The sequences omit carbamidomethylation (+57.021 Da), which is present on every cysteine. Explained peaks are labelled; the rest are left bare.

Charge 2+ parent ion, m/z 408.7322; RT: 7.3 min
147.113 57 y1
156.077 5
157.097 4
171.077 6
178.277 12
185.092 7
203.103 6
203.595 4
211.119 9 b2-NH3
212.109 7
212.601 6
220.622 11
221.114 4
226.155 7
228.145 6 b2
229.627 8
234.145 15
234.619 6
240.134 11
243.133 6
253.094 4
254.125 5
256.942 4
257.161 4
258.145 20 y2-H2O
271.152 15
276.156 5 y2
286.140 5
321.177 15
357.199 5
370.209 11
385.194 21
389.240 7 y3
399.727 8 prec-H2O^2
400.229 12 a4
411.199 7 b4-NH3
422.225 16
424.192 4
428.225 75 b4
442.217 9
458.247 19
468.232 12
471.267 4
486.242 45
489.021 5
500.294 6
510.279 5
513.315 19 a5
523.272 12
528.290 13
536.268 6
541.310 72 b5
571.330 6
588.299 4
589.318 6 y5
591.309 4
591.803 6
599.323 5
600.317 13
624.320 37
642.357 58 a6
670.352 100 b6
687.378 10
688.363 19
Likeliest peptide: ARAELEK - strong, 85%; else other - very weak, 15%
Mods: none
Molecular formula: C34H61N11O12
Precursor mass error: -0.3 ppm
Backbone bonds with an ion: 4 of 6
Precursor neutral mass: 815.450 Da

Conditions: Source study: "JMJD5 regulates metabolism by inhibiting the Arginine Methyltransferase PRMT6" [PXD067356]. Species in the dataset: Homo sapiens and Mus musculus. Digested with trypsin. Spectra from Orbitrap Fusion Lumos, fragmentation method HCD.